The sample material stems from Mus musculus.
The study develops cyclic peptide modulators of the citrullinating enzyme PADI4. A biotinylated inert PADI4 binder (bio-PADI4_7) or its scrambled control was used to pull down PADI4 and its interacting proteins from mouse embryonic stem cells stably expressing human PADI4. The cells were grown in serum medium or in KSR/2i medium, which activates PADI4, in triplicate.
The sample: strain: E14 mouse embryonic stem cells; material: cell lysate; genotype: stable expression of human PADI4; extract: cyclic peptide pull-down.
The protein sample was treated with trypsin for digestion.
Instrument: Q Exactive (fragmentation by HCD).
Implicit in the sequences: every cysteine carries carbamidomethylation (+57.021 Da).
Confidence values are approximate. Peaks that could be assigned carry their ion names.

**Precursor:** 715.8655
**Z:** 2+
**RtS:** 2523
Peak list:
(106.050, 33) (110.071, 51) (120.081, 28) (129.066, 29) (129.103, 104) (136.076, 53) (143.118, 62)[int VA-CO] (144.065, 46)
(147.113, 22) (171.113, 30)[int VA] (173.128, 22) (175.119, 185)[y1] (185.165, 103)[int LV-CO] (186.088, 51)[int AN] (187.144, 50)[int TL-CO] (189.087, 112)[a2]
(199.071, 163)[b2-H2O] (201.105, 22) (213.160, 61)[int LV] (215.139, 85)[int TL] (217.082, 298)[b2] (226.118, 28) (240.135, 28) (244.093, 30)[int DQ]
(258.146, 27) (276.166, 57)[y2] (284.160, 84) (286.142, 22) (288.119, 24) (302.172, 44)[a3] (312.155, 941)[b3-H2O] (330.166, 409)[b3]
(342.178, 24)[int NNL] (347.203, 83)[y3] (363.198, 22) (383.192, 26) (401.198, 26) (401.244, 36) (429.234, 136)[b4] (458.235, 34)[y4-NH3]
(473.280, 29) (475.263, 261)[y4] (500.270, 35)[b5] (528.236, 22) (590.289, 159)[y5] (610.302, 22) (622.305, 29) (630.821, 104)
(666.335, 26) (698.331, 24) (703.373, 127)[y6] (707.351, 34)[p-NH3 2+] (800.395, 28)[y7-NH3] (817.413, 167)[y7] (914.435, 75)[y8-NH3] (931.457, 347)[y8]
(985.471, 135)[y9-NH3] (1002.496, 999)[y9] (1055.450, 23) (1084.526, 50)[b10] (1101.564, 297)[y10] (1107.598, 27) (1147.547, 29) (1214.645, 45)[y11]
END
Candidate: DTLVANNLDQATR
Certainty: 99%
Calculated monoisotopic mass: 1429.7161 Da; Precursor error: +0.2 ppm; Explained intensity: 84%; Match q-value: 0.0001; Protein: Structural maintenance of chromosomes protein 4 (Smc4, Q8CG47); Residues: 712-724; Precursor neutral mass: 1429.716 Da; Stretches of unproven order: D1-T2